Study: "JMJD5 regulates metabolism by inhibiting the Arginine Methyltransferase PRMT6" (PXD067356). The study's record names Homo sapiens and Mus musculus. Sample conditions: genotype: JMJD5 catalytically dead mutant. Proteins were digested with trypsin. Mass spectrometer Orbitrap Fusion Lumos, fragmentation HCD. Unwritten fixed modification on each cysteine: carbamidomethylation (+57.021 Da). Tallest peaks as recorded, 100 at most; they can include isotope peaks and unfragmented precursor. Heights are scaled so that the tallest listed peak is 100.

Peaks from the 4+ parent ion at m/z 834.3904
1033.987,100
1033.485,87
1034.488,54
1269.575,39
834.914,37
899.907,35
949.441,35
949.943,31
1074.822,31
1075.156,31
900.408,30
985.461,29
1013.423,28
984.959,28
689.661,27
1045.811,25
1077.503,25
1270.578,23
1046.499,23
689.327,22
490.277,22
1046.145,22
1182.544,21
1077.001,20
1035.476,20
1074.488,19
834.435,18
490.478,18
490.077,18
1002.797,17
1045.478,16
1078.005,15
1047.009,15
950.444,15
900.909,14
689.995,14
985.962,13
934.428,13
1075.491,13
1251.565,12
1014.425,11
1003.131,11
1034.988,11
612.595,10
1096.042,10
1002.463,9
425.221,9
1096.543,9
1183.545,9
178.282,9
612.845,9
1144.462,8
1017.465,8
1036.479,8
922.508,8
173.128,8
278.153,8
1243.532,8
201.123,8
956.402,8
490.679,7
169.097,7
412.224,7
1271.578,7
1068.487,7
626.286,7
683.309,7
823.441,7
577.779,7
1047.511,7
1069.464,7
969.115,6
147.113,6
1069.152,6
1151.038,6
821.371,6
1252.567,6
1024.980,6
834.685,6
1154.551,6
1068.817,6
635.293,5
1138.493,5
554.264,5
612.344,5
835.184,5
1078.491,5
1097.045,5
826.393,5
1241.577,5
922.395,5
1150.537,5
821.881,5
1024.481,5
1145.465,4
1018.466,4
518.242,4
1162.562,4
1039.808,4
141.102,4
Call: LSETSRMETFSPAVGNRIDVMGGSEEEFMK (confidence 99%)
Modified residues: none | Chemical formula: C140H224N38O50S3 | Theoretical neutral mass: 3333.5316 Da | Share of listed intensity explained: 83% | Cleavages seen: 20 of 29 | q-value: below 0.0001 | Measured neutral mass: 3333.532 Da | Residues the ladder does not order: T4-S5, R6-E8, G15-D19, G23-E25
Explained peaks: 147.11 is y1+, 278.15 is y2+, 425.22 is y3+, 554.26 is y4+, 683.31 is y5+, 956.40 is y8+, 1013.42 is y9+, 1144.46 is y10+, 1243.53 is y11+, 899.91 is y16++, 949.44 is y17++, 984.96 is y18++, 1033.49 is y19++, 689.33 is y19+++, 1077.00 is y20++, 1150.54 is y21++, 1002.46 is y27+++, 1045.48 is y28+++, 1074.49 is y29+++, 201.12 is b2+, 518.24 is b5+, 934.43 is b8+, 1035.48 is b9+, 1182.54 is b10+, 1269.58 is b11+, 635.29 is b11++, 1046.50 is b19++, 1096.04 is b20++, 1024.48 is y19-H2O++, 1068.49 is y20-NH3++, 1017.47 is b9-H2O+, 1251.57 is b11-H2O+, 626.29 is b11-H2O++, 173.13 is a2+, 1154.55 is a10+, 1241.58 is a11+, 141.10 is int(PA-CO), 169.10 is int(PA), 689.66 is y19+++ isotope, 690.00 is y19+++ 2nd isotope, 900.41 is y16++ isotope, 900.91 is y16++ 2nd isotope, 949.94 is y17++ isotope, 950.44 is y17++ 2nd isotope, 985.46 is y18++ isotope, 985.96 is y18++ 2nd isotope, 1002.80 is y27+++ isotope, 1003.13 is y27+++ 2nd isotope, 1014.43 is y9+ isotope, 1018.47 is b9-H2O+ isotope, 1024.98 is y19-H2O++ isotope, 1033.99 is y19++ isotope, 1034.49 is y19++ 2nd isotope, 1034.99 is y19++ 3rd isotope, 1036.48 is b9+ isotope, 1045.81 is y28+++ isotope, 1046.15 is y28+++ 2nd isotope, 1047.01 is b19++ isotope, 1047.51 is b19++ 2nd isotope, 1074.82 is y29+++ isotope, 1075.16 is y29+++ 2nd isotope, 1075.49 is y29+++ 3rd isotope, 1077.50 is y20++ isotope, 1078.01 is y20++ 2nd isotope, 1096.54 is b20++ isotope, 1097.05 is b20++ 2nd isotope, 1145.47 is y10+ isotope, 1151.04 is y21++ isotope, 1183.55 is b10+ isotope, 1252.57 is b11-H2O+ isotope, 1270.58 is b11+ isotope, 1271.58 is b11+ 2nd isotope